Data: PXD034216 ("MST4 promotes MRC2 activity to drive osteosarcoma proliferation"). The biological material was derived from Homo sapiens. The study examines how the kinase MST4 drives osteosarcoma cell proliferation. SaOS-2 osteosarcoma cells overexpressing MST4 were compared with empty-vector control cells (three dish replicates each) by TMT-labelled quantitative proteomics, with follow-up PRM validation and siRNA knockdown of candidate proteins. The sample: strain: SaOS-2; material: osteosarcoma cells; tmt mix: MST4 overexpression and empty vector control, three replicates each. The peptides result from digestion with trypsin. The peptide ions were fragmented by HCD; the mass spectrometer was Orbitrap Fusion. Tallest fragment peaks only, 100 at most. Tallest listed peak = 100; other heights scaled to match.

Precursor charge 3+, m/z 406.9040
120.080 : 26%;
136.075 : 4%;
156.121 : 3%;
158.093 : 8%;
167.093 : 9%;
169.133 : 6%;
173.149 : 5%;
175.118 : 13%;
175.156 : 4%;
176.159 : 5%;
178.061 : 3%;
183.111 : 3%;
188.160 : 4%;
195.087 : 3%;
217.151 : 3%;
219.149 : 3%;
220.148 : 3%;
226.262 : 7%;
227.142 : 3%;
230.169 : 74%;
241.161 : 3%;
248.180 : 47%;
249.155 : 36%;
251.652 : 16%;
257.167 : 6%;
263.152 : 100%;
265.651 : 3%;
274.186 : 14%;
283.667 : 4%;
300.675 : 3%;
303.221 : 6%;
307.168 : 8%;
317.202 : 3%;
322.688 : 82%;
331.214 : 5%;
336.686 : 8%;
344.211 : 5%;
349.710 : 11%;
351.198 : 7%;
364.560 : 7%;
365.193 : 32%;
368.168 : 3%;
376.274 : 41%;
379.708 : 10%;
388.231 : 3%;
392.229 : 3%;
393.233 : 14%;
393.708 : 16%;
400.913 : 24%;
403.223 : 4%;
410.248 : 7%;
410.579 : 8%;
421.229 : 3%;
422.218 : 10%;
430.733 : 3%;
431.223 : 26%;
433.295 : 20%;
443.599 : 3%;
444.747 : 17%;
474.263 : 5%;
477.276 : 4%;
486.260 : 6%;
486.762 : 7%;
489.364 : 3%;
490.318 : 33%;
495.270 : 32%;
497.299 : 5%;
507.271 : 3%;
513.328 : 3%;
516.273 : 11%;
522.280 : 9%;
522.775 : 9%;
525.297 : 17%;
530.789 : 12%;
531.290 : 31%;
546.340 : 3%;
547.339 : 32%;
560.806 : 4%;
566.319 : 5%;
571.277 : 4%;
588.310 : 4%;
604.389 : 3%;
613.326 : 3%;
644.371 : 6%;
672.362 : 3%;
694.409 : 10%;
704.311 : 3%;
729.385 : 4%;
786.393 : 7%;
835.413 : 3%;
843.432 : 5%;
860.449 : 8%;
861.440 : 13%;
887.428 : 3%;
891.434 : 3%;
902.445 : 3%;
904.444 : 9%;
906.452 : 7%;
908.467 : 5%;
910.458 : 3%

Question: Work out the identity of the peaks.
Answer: y1+ at 376.27; y2+ at 433.30; y2++ at 217.15; y3+ at 490.32; y4+ at 547.34; y5+ at 694.41; y6++ at 444.75; b1+ at 331.21; b2+ at 525.30; b2++ at 263.15; b3+ at 672.36; b3++ at 336.69; b4+ at 729.39; b4++ at 365.19; b5++ at 393.71; b6+ at 843.43; b6++ at 422.22; a1+ at 303.22; a2+ at 497.30; a3+ at 644.37; imm(F) at 120.08; tag ion at 230.17

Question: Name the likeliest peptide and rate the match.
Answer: (tmt)-TH(cam)FGGGK(tmt) (confidence 90%)